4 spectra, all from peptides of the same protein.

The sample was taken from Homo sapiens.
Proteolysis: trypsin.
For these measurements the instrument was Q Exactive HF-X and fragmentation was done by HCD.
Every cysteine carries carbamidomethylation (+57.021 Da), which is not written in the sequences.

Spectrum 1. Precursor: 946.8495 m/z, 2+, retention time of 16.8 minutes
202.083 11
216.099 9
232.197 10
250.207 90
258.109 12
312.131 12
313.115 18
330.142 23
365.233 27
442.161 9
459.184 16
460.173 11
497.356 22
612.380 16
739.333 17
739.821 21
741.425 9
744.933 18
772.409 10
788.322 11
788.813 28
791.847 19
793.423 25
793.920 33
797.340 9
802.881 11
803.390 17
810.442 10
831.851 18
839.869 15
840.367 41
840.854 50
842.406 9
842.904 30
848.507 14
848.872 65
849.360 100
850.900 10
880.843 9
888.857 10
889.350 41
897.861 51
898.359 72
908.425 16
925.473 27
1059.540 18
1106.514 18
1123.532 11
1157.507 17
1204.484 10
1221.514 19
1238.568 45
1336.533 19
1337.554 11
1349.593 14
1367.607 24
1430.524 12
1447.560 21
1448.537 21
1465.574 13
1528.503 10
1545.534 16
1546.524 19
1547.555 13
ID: NSQEDS(+79.97)EDS(+79.97)EDK(+4.03)DVK(+4.03)
Assignment confidence: very strong, 99%
Assignments: [(250.207, "y2"), (898.359, "prec-H3PO4^2+i"), (897.861, "prec-H3PO4^2"), (365.233, "y3"), (925.473, "y8-H3PO4"), (330.142, "b3"), (497.356, "y4"), (1221.514, "y10-H3PO4"), (1336.533, "y11-H3PO4"), (1546.524, "y12-NH3"), (313.115, "b3-NH3"), (612.380, "y5"), (1545.534, "b13-H3PO4"), (908.425, "y7"), (459.184, "b4"), (1465.574, "y12-H3PO4"), (312.131, "b3-H2O"), (202.083, "b2"), (810.442, "y7-H3PO4"), (232.197, "y2-H2O"), (741.425, "y6"), (442.161, "b4-NH3")]

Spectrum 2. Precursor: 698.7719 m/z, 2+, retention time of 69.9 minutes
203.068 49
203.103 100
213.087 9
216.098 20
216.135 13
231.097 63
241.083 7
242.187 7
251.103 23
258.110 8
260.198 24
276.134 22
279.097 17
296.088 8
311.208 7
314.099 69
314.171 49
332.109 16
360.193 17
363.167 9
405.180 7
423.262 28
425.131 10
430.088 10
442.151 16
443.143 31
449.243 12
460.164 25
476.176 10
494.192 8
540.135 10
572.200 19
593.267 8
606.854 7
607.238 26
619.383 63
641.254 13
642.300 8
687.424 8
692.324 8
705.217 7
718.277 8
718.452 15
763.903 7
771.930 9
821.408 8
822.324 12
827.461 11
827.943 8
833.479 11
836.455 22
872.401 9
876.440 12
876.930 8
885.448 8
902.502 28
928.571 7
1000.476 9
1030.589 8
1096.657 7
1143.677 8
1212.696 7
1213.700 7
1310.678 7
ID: VVDYSQFQES(+79.97)D
Assignment confidence: very strong, 99%
Assignments: [(314.171, "b3"), (203.068, "y2-H3PO4"), (607.238, "y5-H3PO4"), (460.164, "y4-H3PO4"), (332.109, "y3-H3PO4"), (822.324, "y7-H3PO4"), (540.135, "y4-H2O"), (430.088, "y3"), (692.324, "b6"), (705.217, "y5")]

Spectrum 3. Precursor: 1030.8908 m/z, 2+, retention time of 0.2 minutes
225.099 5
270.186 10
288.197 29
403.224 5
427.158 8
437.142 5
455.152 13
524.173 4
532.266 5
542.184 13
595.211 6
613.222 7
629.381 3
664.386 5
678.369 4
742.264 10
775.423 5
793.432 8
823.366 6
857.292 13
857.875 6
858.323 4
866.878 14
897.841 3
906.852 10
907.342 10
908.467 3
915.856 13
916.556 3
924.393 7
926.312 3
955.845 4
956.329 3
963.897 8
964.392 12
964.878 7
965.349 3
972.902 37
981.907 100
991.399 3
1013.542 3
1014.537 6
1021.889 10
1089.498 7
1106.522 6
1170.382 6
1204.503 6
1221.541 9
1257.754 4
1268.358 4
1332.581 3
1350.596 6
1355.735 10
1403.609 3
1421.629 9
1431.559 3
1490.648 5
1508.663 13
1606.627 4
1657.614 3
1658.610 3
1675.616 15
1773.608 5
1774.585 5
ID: DDSHSAEDS(+79.97)EDEK(+4.03)EDHK(+4.03)
Assignment confidence: strong, 90%
Assignments: [(981.907, "prec-H3PO4^2"), (288.197, "y2"), (1675.616, "b15-H3PO4"), (866.878, "y15-H3PO4^2"), (1508.663, "y13-H3PO4"), (455.152, "b4"), (857.292, "b8"), (542.184, "b5"), (270.186, "y2-H2O"), (1021.889, "prec-H2O^2"), (742.264, "b7"), (1221.541, "y10-H3PO4"), (1421.629, "y12-H3PO4"), (427.158, "a4"), (793.432, "y6"), (964.878, "y16-NH3^2"), (924.393, "y16-H3PO4^2"), (613.222, "b6"), (595.211, "b6-H2O"), (1350.596, "y11-H3PO4"), (823.366, "y14-H3PO4^2"), (1204.503, "y9"), (1106.522, "y9-H3PO4"), (1170.382, "b11-H3PO4"), (403.224, "y3"), (225.099, "SH internal"), (532.266, "y4"), (664.386, "y5"), (437.142, "b4-H2O"), (1773.608, "b15"), (775.423, "y6-H2O"), (1606.627, "y13"), (524.173, "b5-H2O"), (1268.358, "b11"), (1431.559, "b13-H3PO4"), (926.312, "b9-H3PO4")]

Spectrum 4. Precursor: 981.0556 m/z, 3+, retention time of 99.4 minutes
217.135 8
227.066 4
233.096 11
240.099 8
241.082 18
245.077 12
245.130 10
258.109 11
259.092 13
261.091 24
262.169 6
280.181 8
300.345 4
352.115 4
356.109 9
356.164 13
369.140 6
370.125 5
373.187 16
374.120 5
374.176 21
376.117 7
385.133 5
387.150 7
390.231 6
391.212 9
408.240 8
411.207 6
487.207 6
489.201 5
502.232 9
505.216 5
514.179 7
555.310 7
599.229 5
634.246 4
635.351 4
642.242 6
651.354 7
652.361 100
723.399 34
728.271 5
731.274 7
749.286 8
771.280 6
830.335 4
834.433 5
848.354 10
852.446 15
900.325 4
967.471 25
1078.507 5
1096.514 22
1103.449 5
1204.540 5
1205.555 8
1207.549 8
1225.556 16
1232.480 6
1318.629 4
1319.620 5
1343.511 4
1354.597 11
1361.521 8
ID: EMLMEDVGS(+79.97)EEEQEEEDEAPFQEK(+4.03)
Assignment confidence: very strong, 99%
Assignments: [(652.361, "y5"), (723.399, "y6"), (967.471, "y8"), (261.091, "b2"), (1096.514, "y9"), (374.176, "b3"), (241.082, "EE-H2O internal"), (373.187, "PFQ internal"), (1225.556, "y10"), (852.446, "y7"), (356.164, "b3-H2O"), (259.092, "EE internal"), (245.077, "ED internal"), (233.096, "a2"), (258.109, "EQ internal"), (1354.597, "y11"), (848.354, "b7"), (245.130, "PF internal"), (502.232, "PFQE internal"), (391.212, "y3-NH3"), (356.109, "EED-H2O internal"), (749.286, "b6"), (240.099, "EQ-H2O internal"), (1207.549, "y10-H2O"), (280.181, "y2"), (408.240, "y3"), (1361.521, "b12-H3PO4"), (217.135, "PF-CO internal"), (387.150, "EEQ internal"), (731.274, "b6-H2O"), (555.310, "y4"), (376.117, "MED internal"), (1232.480, "b11-H3PO4"), (369.140, "EEQ-H2O internal"), (390.231, "y3-H2O"), (262.169, "y2-H2O"), (487.207, "b4-H2O"), (1103.449, "b10-H3PO4"), (505.216, "b4"), (374.120, "EED internal"), (1078.507, "y9-H2O"), (834.433, "y7-H2O"), (489.201, "LMED internal"), (227.066, "ED-H2O internal")]

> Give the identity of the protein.
Nuclear ubiquitous casein and cyclin-dependent kinase substrate 1 (NUCKS1, Q9H1E3).

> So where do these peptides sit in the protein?
VVDYSQFQESD (10-20), NSQEDSEDSEDKDVK (53-67), DDSHSAEDSEDEKEDHK (71-87), EMLMEDVGSEEEQEEEDEAPFQEK (105-128).

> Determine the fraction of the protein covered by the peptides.
67 of 243 amino acid residues (28%).